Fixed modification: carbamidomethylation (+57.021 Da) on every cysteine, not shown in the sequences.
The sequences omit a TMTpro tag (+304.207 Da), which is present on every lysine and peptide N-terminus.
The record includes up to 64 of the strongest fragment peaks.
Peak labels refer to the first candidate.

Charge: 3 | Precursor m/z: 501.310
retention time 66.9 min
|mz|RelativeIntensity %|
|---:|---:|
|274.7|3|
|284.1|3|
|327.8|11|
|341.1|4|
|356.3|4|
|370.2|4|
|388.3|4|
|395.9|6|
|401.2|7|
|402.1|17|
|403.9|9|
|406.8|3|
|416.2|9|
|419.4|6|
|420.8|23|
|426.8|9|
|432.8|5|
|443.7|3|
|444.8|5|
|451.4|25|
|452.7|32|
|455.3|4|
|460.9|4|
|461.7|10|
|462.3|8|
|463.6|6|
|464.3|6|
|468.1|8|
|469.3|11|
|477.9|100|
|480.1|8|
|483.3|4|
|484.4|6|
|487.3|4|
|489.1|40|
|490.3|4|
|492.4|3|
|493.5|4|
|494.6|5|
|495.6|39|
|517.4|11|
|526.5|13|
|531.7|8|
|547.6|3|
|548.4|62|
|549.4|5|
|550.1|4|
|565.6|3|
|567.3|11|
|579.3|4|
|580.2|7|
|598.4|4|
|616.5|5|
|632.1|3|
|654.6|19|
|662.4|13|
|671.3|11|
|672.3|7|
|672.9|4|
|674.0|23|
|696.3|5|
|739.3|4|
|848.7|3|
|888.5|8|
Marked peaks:
451.4 → y1 +K
598.4 → y2 +M[Oxidation]
477.9 → y5^2 +RSL
548.4 → b2 +RS
452.7 → b5^2 +RSL
526.5 → b6^2 +M[Oxidation]
517.4 → b6-18^2
495.6 → p-18^3
549.4 → b2 isotope
Potential peptides:
- RSRSLM[Oxidation]K	probable
Modified residues: oxidation on M6 | Elemental formula: C51[13C]14H118N16[15N]4O17S | Intensity explained: 41% | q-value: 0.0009 | Protein: Kinesin-like protein KIF14 (Kif14, L0N7N1) | Protein positions: 1225-1231 | Taxon: Mus musculus | Observed mass: 1500.908 Da | Stretches of unproven order: R1-S2, R3-L5

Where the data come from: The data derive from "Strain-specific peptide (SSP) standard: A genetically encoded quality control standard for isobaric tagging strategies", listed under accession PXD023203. organism=Mus musculus. Conditions of this sample: material: liver; mixed channels: liver from 8 mouse strains (129S1/SvImJ, A/J, C57BL/6J, CAST/EiJ, NOD/ShiLtJ, NZO/HlLtJ, PWK/PhJ, WSB/EiJ). Proteolysis: trypsin. Instrument: Orbitrap Eclipse (fragmentation by CID). Expect fragment mass errors of up to 0.5 m/z.